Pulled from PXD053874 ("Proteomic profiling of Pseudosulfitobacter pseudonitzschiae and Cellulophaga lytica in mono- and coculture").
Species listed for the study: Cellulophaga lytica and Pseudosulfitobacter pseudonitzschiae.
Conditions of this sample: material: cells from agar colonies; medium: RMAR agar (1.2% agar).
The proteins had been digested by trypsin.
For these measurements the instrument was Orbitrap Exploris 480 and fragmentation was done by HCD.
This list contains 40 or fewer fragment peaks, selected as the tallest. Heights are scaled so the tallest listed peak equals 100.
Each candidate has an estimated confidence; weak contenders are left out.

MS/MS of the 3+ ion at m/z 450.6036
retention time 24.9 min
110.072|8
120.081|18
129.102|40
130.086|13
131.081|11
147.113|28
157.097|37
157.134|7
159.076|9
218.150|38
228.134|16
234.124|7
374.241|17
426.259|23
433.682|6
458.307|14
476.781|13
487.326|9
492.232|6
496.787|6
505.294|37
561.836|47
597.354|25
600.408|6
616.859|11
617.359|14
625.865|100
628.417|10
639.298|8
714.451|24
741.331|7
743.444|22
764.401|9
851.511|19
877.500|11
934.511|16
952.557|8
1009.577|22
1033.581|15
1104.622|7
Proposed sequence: VGALGTHNLLGVAK (confident)
Formula: C60H104N18O17
Calculated monoisotopic mass: 1348.7827 Da
Precursor error: +4.7 ppm
Protein: UDP-glucuronate decarboxylase (Celly_1363, F0RHE8)
Residues: 93-106
Taxon: Cellulophaga lytica
Measured neutral mass: 1348.789 Da
Residues whose order the peaks leave open: none
Fragment ions: 625.865 y13^2 | 561.836 y11^2 | 129.102 a2 | 218.150 y2 | 157.097 b2 | 505.294 y10^2 | 147.113 y1 | 597.354 y12^2 | 714.451 y7 | 426.259 y8^2 | 1009.577 y10 | 851.511 y8 | 374.241 y4 | 228.134 b3 | 1033.581 b11 | 617.359 y13-H2O^2 iso1 | 130.086 y1-NH3 | 476.781 y9^2 | 131.081 internal-GT-CO | 616.859 y13-H2O^2 | 159.076 internal-GT | 487.326 y5 | 110.072 imm. H | 952.557 y9 | 600.408 y6